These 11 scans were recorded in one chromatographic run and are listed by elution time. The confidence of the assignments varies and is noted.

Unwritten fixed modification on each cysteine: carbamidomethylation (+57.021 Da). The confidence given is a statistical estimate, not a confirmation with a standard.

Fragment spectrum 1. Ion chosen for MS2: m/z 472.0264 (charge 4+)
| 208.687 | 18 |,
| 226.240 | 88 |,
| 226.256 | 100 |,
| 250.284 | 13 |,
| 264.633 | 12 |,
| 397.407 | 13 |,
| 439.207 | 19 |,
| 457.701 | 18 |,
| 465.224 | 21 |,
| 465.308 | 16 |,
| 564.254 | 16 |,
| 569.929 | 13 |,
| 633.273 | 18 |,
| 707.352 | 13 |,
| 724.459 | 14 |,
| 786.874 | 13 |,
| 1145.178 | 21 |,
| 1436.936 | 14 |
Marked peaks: none
Best hit: not identified

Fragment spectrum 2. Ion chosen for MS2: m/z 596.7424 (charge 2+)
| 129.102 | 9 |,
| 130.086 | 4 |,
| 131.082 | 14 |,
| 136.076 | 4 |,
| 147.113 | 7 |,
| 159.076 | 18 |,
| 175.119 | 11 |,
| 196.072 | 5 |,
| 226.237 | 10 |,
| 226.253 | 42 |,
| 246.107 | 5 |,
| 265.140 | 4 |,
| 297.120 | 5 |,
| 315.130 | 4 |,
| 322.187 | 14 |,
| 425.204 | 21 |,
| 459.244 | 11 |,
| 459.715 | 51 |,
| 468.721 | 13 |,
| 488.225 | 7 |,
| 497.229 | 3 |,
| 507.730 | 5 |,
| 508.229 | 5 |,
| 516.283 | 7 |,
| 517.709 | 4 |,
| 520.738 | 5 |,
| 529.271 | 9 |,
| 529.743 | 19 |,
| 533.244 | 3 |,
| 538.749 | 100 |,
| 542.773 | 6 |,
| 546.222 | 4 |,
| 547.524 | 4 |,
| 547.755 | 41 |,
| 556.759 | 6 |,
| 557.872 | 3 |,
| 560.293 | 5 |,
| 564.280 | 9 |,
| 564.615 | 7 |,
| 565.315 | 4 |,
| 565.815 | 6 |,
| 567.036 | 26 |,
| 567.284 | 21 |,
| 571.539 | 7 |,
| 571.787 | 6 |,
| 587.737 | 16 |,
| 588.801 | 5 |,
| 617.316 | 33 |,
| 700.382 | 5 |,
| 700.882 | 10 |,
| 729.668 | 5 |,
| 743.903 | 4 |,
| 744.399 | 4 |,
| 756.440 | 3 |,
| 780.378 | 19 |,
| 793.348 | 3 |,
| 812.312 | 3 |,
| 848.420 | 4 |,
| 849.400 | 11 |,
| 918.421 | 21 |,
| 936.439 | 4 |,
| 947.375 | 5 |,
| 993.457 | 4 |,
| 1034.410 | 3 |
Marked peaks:
147.11 → y1 +K
780.38 → y6
947.38 → y7 +S[Phospho]
1034.41 → y8 +S
517.71 → y8 2+
159.08 → b2 +AS
246.11 → b3 +S
129.10 → y1-H2O
130.09 → y1-NH3
849.40 → y7-H3PO4
425.20 → y7-H3PO4 2+
936.44 → y8-H3PO4
468.72 → y8-H3PO4 2+
315.13 → b4-H3PO4
131.08 → a2
547.76 → precursor-H3PO4 2+
587.74 → precursor-H2O 2+
Best hit: ASSS[Phospho]CLSCIK - 0.60

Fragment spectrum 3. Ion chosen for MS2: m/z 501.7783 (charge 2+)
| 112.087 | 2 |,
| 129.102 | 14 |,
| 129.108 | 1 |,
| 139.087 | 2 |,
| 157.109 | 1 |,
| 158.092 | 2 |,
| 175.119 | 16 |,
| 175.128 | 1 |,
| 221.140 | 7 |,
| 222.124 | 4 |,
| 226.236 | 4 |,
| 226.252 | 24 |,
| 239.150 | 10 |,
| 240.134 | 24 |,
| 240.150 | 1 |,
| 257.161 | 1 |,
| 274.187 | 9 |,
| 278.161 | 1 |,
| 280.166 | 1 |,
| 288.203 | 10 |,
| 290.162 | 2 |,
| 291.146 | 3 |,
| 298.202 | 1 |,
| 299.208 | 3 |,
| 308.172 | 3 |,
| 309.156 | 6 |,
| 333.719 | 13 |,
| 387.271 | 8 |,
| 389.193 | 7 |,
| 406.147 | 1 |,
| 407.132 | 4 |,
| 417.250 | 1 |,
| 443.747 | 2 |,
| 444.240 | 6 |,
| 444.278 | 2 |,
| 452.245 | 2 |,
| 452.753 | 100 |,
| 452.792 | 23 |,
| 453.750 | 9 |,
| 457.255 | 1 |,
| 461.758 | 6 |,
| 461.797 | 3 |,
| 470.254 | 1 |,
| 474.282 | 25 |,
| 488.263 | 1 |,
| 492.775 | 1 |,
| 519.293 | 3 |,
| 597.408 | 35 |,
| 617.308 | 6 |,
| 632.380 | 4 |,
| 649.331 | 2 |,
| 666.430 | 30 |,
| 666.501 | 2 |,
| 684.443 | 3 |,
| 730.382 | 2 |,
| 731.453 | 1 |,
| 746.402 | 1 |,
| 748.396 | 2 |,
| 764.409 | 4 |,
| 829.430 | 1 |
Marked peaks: none
Best hit: no reliable match

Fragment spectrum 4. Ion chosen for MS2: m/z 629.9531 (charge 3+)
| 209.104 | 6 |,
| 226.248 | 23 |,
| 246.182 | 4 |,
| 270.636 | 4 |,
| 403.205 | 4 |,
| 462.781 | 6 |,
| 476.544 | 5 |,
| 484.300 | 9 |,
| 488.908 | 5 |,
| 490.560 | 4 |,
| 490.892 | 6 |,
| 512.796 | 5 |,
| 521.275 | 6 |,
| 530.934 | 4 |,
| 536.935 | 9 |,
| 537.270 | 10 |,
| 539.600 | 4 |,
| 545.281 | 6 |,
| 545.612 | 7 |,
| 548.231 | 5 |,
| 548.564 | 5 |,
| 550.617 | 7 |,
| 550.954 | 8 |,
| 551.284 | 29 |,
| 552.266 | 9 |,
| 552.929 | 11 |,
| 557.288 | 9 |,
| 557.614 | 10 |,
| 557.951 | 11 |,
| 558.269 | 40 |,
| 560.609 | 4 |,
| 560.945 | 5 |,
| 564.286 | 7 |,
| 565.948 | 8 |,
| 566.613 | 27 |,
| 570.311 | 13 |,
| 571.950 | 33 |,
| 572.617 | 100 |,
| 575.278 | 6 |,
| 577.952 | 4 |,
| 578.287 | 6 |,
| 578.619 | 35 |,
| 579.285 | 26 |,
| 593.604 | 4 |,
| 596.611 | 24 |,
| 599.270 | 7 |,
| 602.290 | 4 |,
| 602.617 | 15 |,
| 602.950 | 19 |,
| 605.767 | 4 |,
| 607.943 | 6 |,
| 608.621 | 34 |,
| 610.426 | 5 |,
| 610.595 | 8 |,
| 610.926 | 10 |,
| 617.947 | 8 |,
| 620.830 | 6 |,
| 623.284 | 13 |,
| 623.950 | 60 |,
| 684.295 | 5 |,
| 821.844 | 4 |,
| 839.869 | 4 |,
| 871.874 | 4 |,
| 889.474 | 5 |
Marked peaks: none
Best hit: no reliable match

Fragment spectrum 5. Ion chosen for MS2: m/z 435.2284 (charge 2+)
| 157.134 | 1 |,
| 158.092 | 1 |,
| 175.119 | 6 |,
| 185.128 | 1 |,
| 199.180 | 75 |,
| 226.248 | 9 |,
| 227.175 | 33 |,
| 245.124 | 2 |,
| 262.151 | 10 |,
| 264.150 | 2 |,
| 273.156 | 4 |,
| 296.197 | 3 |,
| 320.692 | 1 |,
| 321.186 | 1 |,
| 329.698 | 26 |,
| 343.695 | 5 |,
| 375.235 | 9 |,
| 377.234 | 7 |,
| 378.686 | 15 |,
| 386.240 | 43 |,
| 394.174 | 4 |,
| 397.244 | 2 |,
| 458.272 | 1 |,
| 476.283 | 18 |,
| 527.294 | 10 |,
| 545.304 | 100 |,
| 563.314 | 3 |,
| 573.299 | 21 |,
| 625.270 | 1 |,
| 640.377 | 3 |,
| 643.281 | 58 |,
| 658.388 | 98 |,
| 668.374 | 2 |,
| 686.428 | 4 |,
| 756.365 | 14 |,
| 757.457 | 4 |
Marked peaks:
175.12 → y1 +R
262.15 → y2 +S
375.24 → y3 +L
476.28 → y4 +T
643.28 → y5 +S[Phospho]
756.37 → y6 +L
378.69 → y6 2+
227.18 → b2 +IL
394.17 → b3 +S[Phospho]
158.09 → y1-NH3
245.12 → y2-NH3
458.27 → y4-H2O
545.30 → y5-H3PO4
625.27 → y5-H2O
273.16 → y5-H3PO4 2+
658.39 → y6-H3PO4
329.70 → y6-H3PO4 2+
296.20 → b3-H3PO4
397.24 → b4-H3PO4
199.18 → a2
386.24 → precursor-H3PO4 2+
Best hit: ILS[Phospho]TLSR - 0.98
Formula: C34H65N10O14P | Cleavages seen: 6 of 6 | Order not fixed by the main ion series: none

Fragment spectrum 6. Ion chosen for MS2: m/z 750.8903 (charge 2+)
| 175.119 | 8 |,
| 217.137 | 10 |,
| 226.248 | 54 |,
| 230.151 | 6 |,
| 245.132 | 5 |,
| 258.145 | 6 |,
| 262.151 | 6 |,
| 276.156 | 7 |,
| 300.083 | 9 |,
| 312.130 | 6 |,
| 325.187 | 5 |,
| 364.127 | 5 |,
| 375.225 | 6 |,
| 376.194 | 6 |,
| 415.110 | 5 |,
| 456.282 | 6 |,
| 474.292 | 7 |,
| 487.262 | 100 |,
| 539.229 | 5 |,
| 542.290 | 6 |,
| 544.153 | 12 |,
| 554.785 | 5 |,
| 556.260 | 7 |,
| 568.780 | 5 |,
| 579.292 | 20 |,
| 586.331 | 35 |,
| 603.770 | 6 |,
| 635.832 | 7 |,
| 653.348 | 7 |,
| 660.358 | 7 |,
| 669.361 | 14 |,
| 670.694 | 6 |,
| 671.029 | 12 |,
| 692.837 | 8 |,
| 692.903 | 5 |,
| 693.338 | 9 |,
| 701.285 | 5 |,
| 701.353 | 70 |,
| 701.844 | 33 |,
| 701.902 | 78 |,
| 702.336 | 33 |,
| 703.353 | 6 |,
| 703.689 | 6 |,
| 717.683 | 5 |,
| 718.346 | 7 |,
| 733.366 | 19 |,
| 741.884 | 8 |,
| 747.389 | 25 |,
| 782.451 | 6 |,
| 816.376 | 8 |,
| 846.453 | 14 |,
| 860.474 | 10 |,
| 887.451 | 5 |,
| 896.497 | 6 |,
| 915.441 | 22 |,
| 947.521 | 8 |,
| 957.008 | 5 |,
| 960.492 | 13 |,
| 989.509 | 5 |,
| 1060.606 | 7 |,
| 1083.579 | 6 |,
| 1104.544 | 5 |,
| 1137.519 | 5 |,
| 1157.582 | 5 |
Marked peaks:
276.16 → y2 +EK
375.23 → y3 +V
474.29 → y4 +V
456.28 → b4
258.15 → y2-H2O
947.52 → y8-H3PO4
1060.61 → y9-H3PO4
325.19 → b3-H2O
554.79 → b9-H2O 2+
701.90 → precursor-H3PO4 2+
741.88 → precursor-H2O 2+
Best hit: [Acetyl]-ATKLES[Phospho]FKVVEK - 0.70

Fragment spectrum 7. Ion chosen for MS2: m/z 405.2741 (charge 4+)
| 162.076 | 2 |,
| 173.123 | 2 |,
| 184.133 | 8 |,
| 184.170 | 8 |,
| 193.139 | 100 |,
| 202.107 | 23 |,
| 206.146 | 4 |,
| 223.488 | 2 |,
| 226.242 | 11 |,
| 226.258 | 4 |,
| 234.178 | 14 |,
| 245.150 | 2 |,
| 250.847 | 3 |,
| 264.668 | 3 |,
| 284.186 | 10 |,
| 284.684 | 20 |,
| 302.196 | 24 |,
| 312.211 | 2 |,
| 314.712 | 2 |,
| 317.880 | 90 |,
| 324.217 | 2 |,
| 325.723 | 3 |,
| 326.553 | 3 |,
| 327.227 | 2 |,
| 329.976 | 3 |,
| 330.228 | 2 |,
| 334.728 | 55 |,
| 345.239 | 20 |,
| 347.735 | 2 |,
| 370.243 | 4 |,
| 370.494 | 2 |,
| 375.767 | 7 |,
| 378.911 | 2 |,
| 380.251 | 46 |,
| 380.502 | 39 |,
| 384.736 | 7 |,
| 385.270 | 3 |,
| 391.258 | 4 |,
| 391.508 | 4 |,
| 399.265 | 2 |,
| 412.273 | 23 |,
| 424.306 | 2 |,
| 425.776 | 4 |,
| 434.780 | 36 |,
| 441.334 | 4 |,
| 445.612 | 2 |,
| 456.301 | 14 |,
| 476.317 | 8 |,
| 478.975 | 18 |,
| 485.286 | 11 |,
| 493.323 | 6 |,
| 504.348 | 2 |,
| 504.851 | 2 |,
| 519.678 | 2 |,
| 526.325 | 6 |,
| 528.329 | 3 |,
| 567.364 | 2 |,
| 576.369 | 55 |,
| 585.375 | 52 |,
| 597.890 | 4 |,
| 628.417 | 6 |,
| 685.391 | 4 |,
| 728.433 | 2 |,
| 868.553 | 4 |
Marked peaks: none
Best hit: no reliable match

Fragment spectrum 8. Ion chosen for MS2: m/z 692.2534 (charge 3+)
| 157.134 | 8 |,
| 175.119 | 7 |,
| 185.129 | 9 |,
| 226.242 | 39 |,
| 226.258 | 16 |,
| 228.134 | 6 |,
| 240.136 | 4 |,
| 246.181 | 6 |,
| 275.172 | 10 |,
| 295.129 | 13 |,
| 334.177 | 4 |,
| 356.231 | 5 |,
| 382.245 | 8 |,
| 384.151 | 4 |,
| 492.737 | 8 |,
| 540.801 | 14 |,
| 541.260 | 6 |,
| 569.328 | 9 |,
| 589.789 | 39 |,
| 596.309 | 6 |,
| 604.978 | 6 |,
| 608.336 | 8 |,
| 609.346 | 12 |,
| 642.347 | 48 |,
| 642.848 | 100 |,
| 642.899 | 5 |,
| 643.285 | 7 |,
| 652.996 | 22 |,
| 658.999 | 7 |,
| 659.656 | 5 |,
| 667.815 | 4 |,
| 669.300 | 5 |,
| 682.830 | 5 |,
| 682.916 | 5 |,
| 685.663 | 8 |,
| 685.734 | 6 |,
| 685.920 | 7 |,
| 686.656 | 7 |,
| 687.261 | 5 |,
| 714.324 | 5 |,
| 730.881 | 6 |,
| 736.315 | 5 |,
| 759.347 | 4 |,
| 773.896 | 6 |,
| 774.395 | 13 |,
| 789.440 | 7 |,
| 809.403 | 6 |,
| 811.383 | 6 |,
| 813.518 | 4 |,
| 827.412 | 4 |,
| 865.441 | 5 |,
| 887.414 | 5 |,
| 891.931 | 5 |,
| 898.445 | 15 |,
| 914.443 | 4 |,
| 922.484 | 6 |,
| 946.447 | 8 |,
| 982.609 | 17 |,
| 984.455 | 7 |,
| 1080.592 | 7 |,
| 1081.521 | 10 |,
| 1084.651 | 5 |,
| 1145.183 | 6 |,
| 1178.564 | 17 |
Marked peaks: none
Best hit: unknown

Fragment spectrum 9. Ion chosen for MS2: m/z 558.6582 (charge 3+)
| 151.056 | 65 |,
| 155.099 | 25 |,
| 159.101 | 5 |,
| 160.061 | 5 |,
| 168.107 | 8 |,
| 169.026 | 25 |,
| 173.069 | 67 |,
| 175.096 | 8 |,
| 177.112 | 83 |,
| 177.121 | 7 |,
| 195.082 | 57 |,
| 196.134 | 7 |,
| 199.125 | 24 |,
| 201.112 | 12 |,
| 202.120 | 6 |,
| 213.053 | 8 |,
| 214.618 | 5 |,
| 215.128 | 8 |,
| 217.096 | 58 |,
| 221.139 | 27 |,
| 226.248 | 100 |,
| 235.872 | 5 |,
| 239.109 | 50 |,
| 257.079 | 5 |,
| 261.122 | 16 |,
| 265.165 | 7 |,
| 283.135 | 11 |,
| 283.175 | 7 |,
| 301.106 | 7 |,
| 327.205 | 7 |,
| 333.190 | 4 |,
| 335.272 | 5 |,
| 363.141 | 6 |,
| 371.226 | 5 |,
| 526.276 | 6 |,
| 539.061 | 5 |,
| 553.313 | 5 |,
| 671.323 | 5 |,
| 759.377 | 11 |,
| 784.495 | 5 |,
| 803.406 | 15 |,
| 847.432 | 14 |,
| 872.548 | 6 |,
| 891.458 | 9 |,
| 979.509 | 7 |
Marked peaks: none
Best hit: unidentified

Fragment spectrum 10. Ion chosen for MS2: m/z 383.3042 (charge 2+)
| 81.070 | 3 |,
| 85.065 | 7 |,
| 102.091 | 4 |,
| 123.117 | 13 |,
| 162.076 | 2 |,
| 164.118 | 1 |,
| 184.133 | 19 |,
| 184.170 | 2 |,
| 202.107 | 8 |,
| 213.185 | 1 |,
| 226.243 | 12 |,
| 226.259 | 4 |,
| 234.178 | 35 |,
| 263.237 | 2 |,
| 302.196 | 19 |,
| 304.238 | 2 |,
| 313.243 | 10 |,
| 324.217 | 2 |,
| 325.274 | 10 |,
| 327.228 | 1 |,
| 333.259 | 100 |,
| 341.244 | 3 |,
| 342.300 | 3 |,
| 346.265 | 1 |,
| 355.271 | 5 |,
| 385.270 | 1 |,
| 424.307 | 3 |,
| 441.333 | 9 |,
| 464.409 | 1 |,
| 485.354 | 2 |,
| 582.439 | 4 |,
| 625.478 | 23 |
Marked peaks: none
Best hit: unassigned

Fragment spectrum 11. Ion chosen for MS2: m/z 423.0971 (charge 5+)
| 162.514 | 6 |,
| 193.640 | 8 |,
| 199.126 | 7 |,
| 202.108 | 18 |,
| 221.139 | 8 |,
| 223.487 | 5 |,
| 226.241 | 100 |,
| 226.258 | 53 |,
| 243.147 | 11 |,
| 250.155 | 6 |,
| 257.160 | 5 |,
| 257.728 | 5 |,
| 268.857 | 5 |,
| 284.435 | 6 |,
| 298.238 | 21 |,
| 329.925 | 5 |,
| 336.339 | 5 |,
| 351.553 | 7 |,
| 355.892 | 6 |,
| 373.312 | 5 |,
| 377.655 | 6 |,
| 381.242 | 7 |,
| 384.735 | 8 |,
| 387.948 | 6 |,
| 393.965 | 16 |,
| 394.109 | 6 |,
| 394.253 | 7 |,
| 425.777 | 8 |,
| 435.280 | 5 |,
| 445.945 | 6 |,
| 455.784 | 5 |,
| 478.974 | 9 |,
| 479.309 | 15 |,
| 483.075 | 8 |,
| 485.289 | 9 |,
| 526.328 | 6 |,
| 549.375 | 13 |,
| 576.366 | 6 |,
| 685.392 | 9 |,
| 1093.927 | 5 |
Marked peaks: none
Best hit: not identified

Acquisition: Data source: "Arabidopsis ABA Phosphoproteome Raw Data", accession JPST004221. Material from Arabidopsis thaliana was analysed. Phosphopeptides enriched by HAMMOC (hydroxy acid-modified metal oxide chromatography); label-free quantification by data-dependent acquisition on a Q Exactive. Experimental condition: strain: Col-0; genotype: wild type; material: root; treatment: abscisic acid (ABA); dose: 50 µM; time: 0 min; extract: phosphopeptide enrichment (HAMMOC). The proteins underwent trypsin digestion. MS2 spectra: HCD, acquired on Q Exactive.